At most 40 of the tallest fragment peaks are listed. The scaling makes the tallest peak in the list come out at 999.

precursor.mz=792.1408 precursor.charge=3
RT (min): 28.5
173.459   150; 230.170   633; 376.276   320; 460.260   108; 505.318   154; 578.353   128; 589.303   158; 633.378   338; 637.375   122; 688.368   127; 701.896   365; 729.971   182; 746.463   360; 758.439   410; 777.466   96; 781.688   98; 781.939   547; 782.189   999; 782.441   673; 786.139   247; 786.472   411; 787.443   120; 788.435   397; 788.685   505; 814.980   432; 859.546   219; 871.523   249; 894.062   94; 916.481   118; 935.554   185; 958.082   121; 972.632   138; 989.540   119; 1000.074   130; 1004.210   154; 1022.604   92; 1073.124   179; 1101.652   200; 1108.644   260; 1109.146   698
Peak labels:
- whole tag, 230.170
- y1, 376.276
- b2, 460.260
- y2, 505.318
- b3, 589.303
- y3, 633.378
- b7^2, 637.375
- b4, 688.368
- b8^2, 701.896
- y8^2, 729.971
- y4, 746.463
- b9^2, 758.439
- precursor-H2O^3, 786.139
- precursor-NH3^3, 786.472
- b5, 787.443
- b10^2, 814.980
- y5, 859.546
- b11^2, 871.523
- b6, 916.481
- b12^2, 935.554
- y12^2, 958.082
- y6, 972.632
- b13^2, 1000.074
- y13^2, 1022.604
Peptide candidates:
1) (tmt)-TEEVVEK(tmt)ELLLQEK(tmt) (almost certain)
Chemical formula: C98[13C]12H187N20[15N]3O33
Calculated monoisotopic mass: 2373.3975 Da
Error: +1.3 ppm
Cleavages seen: 13 of 13
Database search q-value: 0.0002
From protein: Cilia- and flagella-associated protein 58 (CFAP58, Q5T655)
Protein positions: 741-754
Protein's organism: Homo sapiens
Precursor neutral mass: 2373.401 Da
Residues the ladder does not order: none

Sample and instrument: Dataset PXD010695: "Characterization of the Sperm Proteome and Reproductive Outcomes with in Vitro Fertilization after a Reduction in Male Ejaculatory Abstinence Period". Material from Homo sapiens was analysed. Recorded for this sample: material: sperm from semen; clinical group: normal. The protease used was trypsin. Fragmentation: HCD; instrument: Orbitrap Fusion.